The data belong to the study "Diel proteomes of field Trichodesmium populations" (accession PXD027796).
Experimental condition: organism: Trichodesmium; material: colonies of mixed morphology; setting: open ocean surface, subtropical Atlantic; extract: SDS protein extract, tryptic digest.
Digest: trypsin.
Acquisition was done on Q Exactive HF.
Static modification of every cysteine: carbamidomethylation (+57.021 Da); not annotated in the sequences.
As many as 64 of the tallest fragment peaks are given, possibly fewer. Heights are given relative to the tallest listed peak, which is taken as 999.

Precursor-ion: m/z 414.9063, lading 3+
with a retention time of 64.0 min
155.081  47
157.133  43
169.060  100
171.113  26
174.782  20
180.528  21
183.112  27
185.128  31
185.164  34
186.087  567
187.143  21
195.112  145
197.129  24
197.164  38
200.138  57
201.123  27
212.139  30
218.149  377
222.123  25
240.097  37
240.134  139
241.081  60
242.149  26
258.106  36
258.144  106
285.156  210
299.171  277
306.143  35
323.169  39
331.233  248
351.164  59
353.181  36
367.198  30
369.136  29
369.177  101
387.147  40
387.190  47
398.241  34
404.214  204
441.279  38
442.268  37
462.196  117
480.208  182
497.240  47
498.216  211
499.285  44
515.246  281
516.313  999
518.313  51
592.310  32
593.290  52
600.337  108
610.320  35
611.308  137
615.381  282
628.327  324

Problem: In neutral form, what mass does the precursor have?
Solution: (m/z − 1.00728) × 3 = 1241.697 Da.

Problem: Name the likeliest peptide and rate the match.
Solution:
* KEEQLVGQIAK, 99%

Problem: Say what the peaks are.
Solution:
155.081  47 ?
157.133  43 IA-28 internal
169.060  100 ?
171.113  26 ?
174.782  20 ?
180.528  21 ?
183.112  27 ?
185.128  31 IA internal
185.164  34 ?
186.087  567 GQ internal
187.143  21 ?
195.112  145 ?
197.129  24 ?
197.164  38 ?
200.138  57 y2-18
201.123  27 y2-17
212.139  30 ?
218.149  377 y2
222.123  25 ?
240.097  37 EQ-18 internal
240.134  139 b2-18
241.081  60 ?
242.149  26 QL internal
258.106  36 EQ internal
258.144  106 b2
285.156  210 VGQ internal
299.171  277 GQI internal
306.143  35 ?
323.169  39 ?
331.233  248 y3
351.164  59 ?
353.181  36 ?
367.198  30 ?
369.136  29 ?
369.177  101 b3-18
387.147  40 ?
387.190  47 b3
398.241  34 QLVG internal
404.214  204 ?
441.279  38 y4-18
442.268  37 y4-17
462.196  117 ?
480.208  182 ?
497.240  47 ?
498.216  211 b4-17
499.285  44 y5-17
515.246  281 b4
516.313  999 y5
518.313  51 ?
592.310  32 ?
593.290  52 ?
600.337  108 a5
610.320  35 b5-18
611.308  137 b5-17
615.381  282 y6
628.327  324 b5

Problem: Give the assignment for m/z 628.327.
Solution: m/z 628.327 is assigned as b5, that is, the first 5 residues (KEEQL), charge 1+.

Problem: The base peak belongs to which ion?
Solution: m/z 516.313 is labelled y5, which refers to the last 5 residues (GQIAK), charge 1+.

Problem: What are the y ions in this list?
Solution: y2, y3, y5 and y6.

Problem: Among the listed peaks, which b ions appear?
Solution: b2, b3, b4 and b5.